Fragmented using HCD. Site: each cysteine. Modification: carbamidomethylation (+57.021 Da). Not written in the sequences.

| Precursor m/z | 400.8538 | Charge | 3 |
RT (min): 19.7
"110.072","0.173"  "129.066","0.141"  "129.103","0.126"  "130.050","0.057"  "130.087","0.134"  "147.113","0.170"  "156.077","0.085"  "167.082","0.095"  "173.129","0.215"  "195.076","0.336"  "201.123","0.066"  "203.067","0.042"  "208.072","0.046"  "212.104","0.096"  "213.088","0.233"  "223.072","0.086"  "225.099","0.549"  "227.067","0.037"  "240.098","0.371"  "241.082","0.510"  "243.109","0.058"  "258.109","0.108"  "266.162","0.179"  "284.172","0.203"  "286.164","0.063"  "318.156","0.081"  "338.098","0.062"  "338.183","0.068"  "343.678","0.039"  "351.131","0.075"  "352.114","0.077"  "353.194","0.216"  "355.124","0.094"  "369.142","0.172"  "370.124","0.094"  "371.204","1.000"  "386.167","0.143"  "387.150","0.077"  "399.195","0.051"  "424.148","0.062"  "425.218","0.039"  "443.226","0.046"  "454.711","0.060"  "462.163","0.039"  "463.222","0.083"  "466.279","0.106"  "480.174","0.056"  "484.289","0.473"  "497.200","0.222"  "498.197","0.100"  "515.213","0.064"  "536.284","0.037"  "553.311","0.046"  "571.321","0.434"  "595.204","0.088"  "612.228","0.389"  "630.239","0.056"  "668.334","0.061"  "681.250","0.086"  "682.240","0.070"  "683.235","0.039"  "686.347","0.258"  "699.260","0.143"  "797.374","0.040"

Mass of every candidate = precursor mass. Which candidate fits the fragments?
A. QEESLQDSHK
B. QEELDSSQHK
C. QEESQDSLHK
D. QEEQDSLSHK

D, namely QEEQDSLSHK. Matched ions (b and y): 5 for A, 4 for B, 5 for C and 12 for D.

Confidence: high, 99%
Fragment matches: 147.113 [y1+]; 284.172 [y2+]; 371.204 [y3+]; 484.289 [y4+]; 571.321 [y5+]; 286.164 [y5++]; 686.347 [y6+]; 343.678 [y6++]; 258.109 [b2+]; 387.150 [b3+]; 515.213 [b4+]; 630.239 [b5+]; 129.103 [y1-H2O+]; 130.087 [y1-NH3+]; 266.162 [y2-H2O+]; 353.194 [y3-H2O+]; 466.279 [y4-H2O+]; 553.311 [y5-H2O+]; 668.334 [y6-H2O+]; 797.374 [y7-NH3+]; 399.195 [y7-NH3++]; 463.222 [y8-H2O++]; 240.098 [b2-H2O+]; 241.082 [b2-NH3+]; 369.142 [b3-H2O+]; 370.124 [b3-NH3+]; 497.200 [b4-H2O+]; 612.228 [b5-H2O+]; 699.260 [b6-H2O+]; 173.129 [SL-CO internal]; 201.123 [SL internal]; 203.067 [DS internal]; 225.099 [SH internal]; 338.183 [LSH internal]; 425.218 [SLSH internal]; 110.072 [Imm-H]